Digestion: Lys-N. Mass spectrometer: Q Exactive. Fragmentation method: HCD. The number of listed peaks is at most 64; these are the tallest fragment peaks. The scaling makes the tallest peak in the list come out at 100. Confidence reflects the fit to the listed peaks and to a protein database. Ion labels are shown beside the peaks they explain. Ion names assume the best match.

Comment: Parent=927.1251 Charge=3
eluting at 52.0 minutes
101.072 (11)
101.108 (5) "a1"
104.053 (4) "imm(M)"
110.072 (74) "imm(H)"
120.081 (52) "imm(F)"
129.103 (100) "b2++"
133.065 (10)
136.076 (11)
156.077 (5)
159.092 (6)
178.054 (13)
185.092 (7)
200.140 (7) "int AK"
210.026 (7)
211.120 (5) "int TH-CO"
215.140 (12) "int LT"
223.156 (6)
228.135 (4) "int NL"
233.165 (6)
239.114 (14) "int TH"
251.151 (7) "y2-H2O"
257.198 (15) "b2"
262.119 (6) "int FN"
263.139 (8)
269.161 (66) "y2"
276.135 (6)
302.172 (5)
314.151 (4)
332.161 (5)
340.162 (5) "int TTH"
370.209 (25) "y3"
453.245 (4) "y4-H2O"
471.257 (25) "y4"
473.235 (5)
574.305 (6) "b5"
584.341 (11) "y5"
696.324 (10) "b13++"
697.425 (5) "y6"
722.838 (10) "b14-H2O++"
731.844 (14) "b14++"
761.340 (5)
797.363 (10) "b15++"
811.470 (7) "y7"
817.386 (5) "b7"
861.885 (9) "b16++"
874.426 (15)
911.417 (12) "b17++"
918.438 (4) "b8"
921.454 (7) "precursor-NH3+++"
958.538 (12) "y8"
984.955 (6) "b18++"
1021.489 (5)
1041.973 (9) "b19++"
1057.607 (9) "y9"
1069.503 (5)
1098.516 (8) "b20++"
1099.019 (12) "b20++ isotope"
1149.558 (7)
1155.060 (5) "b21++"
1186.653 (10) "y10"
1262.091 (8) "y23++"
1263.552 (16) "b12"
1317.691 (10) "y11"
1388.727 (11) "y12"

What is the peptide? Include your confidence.
KKGMENETC[+57.0215]GGAKAMEVFNLLTTHI
ID confidence: firm

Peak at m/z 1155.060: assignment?
For m/z 1155.060, the assignment is b21++: the first 21 residues (KKGMENETCGGAKAMEVFNLL), charge 2+.

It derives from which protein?
WSC domain-containing protein (BOX15_Mlig011934g4, A0A267GGD4), residues 146 to 170; it is shared, with other genes numbering 1.

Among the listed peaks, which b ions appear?
b2, b5, b7, b8, b12, b13, b14, b15, b16, b17, b18, b19, b20 and b21.